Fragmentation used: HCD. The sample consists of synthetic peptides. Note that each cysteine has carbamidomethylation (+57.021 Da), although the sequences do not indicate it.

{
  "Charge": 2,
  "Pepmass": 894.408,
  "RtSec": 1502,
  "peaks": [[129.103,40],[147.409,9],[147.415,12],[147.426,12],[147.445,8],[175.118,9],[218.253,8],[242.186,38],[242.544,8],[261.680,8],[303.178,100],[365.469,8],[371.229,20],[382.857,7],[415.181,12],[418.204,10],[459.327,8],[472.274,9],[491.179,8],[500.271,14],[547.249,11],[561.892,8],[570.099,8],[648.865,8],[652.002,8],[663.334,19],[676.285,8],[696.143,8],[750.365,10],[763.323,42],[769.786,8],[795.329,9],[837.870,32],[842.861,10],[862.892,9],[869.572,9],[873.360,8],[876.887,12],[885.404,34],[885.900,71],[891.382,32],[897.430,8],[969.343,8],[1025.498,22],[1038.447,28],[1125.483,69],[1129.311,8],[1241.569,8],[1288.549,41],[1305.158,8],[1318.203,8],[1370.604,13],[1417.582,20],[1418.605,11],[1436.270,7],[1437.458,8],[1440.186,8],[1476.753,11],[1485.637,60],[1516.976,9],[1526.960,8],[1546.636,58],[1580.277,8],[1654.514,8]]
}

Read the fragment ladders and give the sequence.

Neutral precursor mass: 1786.801 Da, from m/z 894.408 at charge 2+.

y-ion series, C-terminus onward, starting at 19.018 (water plus a proton):
y1 175.118: +156.100 = R
y2 303.178: +128.060 = Q
y3 418.204: +115.026 = D
y4 547.249: +129.045 = E
y5 676.285: +129.036 = E
y6 763.323: +87.038 = S
y7 891.382: +128.059 = Q
y8 1038.447: +147.065 = F
y9 1125.483: +87.036 = S
y10 1288.549: +163.066 = Y
y11 1417.582: +129.033 = E
y12 1546.636: +129.054 = E
Remaining mass between the last y ion and MH+: 241.17 = a mass that would fit K + L/I

b series from the N-terminal end, starting value H+ (1.007):
b2 242.186: +241.179 = a mass that would fit K + L/I
b3 371.229: +129.043 = E
b4 500.271: +129.042 = E
b5 663.334: +163.063 = Y
b6 750.365: +87.031 = S
b7 897.430: +147.065 = F
b8 1025.498: +128.068 = Q
b10 1241.569: +216.071 = a mass that would fit D + T, or E + S
b11 1370.604: +129.035 = E
b12 1485.637: +115.033 = D
From the final b ion to the whole peptide (MH+ minus water): 284.16 = a mass that would fit Q + R

Sequence with mass gaps: [gap 241.179]EEYSFQSEEDQR.

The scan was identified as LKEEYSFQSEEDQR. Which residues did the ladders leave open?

Gap 241.179 -> LK (241.179)
Peptide mass: 1786.801 Da (calculated).

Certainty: high
Explained peaks: 175.118 = y1, 242.186 = b2, 303.178 = y2, 371.229 = b3, 418.204 = y3, 472.274 = a4, 500.271 = b4, 547.249 = y4, 663.334 = b5, 676.285 = y5, 750.365 = b6, 763.323 = y6, 837.870 = y13²⁺, 873.360 = y7-H2O, 885.404 = parent-H2O²⁺, 885.900 = parent-NH3²⁺, 891.382 = y7, 897.430 = b7, 1025.498 = b8, 1038.447 = y8, 1125.483 = y9, 1241.569 = b10, 1288.549 = y10, 1370.604 = b11, 1417.582 = y11, 1485.637 = b12, 1546.636 = y12